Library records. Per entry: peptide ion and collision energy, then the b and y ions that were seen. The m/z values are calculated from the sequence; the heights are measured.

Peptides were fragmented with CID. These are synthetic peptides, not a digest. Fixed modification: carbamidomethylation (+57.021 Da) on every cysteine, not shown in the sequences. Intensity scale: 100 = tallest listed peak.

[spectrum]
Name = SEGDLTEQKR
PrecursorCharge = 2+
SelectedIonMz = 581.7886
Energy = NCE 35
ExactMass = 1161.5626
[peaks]
  m=175.119;h=3 <y1>
  m=217.082;h=12 <b2>
  m=274.103;h=2 <b3>
  m=303.214;h=4 <y2>
  m=331.185;h=2 <y5^2>
  m=387.727;h=19 <y6^2>
  m=389.130;h=14 <b4>
  m=431.272;h=18 <y3>
  m=445.241;h=7 <y7^2>
  m=473.751;h=100 <y8^2>
  m=502.214;h=6 <b5>
  m=538.273;h=7 <y9^2>
  m=560.315;h=24 <y4>
  m=603.262;h=2 <b6>
  m=661.363;h=46 <y5>
  m=732.305;h=2 <b7>
  m=774.447;h=32 <y6>
  m=860.363;h=2 <b8>
  m=889.474;h=4 <y7>
  m=946.495;h=26 <y8>
  m=988.458;h=2 <b9>

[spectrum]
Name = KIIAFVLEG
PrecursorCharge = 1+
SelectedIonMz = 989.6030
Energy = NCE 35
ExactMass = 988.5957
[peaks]
  m=318.166;h=3 <y3>
  m=355.270;h=2 <b3>
  m=426.307;h=4 <b4>
  m=573.376;h=13 <b5>
  m=635.340;h=1 <y6>
  m=672.444;h=52 <b6>
  m=748.424;h=3 <y7>
  m=785.528;h=63 <b7>
  m=861.508;h=3 <y8>
  m=914.571;h=100 <b8>

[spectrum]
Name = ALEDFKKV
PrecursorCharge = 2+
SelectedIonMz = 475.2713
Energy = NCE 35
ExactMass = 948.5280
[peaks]
  m=185.128;h=37 <b2>
  m=246.181;h=18 <y2>
  m=261.176;h=1 <y4^2>
  m=314.171;h=5 <b3>
  m=318.689;h=1 <y5^2>
  m=374.276;h=63 <y3>
  m=383.211;h=43 <y6^2>
  m=416.732;h=21 <b7^2>
  m=429.198;h=12 <b4>
  m=439.753;h=50 <y7^2>
  m=521.345;h=27 <y4>
  m=576.266;h=11 <b5>
  m=636.372;h=47 <y5>
  m=704.361;h=5 <b6>
  m=765.414;h=100 <y6>
  m=832.456;h=12 <b7>
  m=878.498;h=2 <y7>

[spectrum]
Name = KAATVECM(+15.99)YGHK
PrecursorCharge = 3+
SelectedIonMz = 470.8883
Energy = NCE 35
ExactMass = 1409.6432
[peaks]
  m=147.113;h=3 <y1>
  m=200.139;h=1 <b2>
  m=252.632;h=2 <y4^2>
  m=271.176;h=2 <b3>
  m=284.172;h=2 <y2>
  m=300.671;h=1 <b6^2>
  m=326.150;h=3 <y5^2>
  m=341.193;h=5 <y3>
  m=372.224;h=3 <b4>
  m=380.687;h=1 <b7^2>
  m=406.165;h=21 <y6^2>
  m=454.204;h=6 <b8^2>
  m=504.257;h=9 <y4>
  m=520.220;h=6 <y8^2>
  m=570.744;h=7 <y9^2>
  m=600.335;h=9 <b6>
  m=606.263;h=39 <y10^2>
  m=632.776;h=22 <b11^2>
  m=641.781;h=100 <y11^2>
  m=651.292;h=6 <y5>
  m=811.323;h=7 <y6>
  m=940.365;h=3 <y7>

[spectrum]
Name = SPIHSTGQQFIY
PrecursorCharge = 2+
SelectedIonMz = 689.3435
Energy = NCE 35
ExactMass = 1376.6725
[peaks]
  m=295.165;h=5 <y2>
  m=435.235;h=2 <b4>
  m=442.234;h=2 <y3>
  m=468.730;h=3 <b9^2>
  m=542.265;h=48 <b10^2>
  m=570.292;h=2 <y4>
  m=598.807;h=100 <b11^2>
  m=623.315;h=2 <b6>
  m=680.336;h=3 <b7>
  m=808.395;h=5 <b8>
  m=936.453;h=8 <b9>
  m=1080.511;h=1 <y9>
  m=1083.522;h=17 <b10>
  m=1196.606;h=2 <b11>